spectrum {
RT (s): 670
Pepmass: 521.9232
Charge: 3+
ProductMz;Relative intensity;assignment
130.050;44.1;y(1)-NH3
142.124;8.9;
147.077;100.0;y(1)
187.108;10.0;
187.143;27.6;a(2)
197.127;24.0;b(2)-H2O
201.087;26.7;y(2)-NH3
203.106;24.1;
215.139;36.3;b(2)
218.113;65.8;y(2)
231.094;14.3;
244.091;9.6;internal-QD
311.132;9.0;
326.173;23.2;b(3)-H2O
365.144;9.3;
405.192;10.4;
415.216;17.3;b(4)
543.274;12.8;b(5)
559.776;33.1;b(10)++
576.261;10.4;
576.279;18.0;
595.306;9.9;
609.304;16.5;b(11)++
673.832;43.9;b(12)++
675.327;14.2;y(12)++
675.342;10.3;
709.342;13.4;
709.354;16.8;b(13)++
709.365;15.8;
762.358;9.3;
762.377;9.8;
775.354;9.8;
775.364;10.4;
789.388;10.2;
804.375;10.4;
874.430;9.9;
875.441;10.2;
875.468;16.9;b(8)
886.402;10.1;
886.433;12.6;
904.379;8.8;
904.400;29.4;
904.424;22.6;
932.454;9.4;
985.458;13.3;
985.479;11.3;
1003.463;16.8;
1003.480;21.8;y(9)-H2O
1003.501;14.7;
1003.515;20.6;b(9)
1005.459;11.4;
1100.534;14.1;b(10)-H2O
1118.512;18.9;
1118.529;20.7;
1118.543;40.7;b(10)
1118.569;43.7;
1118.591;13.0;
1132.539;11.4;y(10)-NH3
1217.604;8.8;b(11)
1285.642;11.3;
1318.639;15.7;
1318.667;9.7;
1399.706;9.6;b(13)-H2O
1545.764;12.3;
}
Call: LTEAQKGFQDVEAQ
Reliability: confident
Also possible: none found
PTMs: none
Chemical formula: C67H106N18O25
Calculated mass: 1562.7577 Da
Bond coverage: 9 of 13
Protein's organism: Homo sapiens
Order not fixed by the main ion series: L1-T2, E3-A4, K6-F8

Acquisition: Taxon: Homo sapiens. The sample: run type: fraction series; strain: IHW09004; material: HLA-homozygous B lymphoblastoid cells; medium: RPMI with 15% fetal bovine serum and sodium pyruvate; extract: HLA-DQ-bound peptides (SPVL3 antibody affinity eluate); fraction: RP-HPLC fraction 19. The experiment did not involve protease digestion of the sample. Instrument for these spectra: TripleTOF 5600.